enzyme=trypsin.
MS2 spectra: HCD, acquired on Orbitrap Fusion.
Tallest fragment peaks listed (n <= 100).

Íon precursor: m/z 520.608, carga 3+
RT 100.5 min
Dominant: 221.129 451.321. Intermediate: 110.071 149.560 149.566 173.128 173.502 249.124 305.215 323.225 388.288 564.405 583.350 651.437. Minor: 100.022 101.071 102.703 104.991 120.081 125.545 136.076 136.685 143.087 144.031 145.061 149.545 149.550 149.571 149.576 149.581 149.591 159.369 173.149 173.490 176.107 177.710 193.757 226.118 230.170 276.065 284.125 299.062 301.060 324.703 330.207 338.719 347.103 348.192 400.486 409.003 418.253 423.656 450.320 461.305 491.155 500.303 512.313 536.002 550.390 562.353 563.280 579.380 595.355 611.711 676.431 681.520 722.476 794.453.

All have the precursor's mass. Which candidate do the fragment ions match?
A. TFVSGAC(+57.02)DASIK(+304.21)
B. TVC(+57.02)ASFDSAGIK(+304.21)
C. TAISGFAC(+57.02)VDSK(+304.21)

A, which is TFVSGAC(+57.02)DASIK(+304.21). Totals of matched b and y ions: 7 for A, 2 for B and 1 for C.

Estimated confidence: 99%
Identified fragments: imm F (120.081), int(SG) (145.061), a(2) (221.129), b(2) (249.124), int(C(+57.02)D) (276.065), intact tag (305.215), int(AC(+57.02)D) (347.103), b(3) (348.192), y(1) (451.321), b(6) (563.280), y(2) (564.405), y(3) (651.437), y(4) (722.476)